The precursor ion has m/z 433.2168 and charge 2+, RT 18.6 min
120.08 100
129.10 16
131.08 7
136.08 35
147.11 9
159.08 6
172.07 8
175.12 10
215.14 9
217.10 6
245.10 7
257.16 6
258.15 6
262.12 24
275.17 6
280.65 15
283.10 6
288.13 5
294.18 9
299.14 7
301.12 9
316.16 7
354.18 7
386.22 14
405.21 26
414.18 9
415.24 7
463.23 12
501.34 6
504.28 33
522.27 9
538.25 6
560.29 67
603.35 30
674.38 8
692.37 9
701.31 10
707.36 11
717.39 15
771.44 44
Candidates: {"ASFPGMQK": 0.99}
PTMs: none
Molecular formula: C38H60N10O11S
Precursor error: +3.1 ppm
Explained intensity: 46%
Bonds covered: 5 of 7
Organism: Cellulophaga lytica
Observed mass: 864.419 Da
Peak identities: y1 (147.11), y2 (275.17), y4 (463.23), y5 (560.29), y5++ (280.65), y6 (707.36), y6++ (354.18), b2 (159.08), y1-H2O (129.10), y2-H2O (257.16), y2-NH3 (258.15), b3-H2O (288.13), b7-H2O (701.31), a2 (131.08), internal PGMQ (414.18), immonium F (120.08)
Probable second peptide in the scan: FNVVTER/2 at m/z 432.73, with y1 (175.12), b2 (262.12), y3 (405.21), y4 (504.28), y5 (603.35), y6 (717.39)

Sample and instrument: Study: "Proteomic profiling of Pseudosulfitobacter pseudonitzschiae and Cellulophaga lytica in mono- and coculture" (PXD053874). The study covers Cellulophaga lytica and Pseudosulfitobacter pseudonitzschiae. Cleavage enzyme: trypsin. Spectra were recorded on Orbitrap Exploris 480 using HCD fragmentation.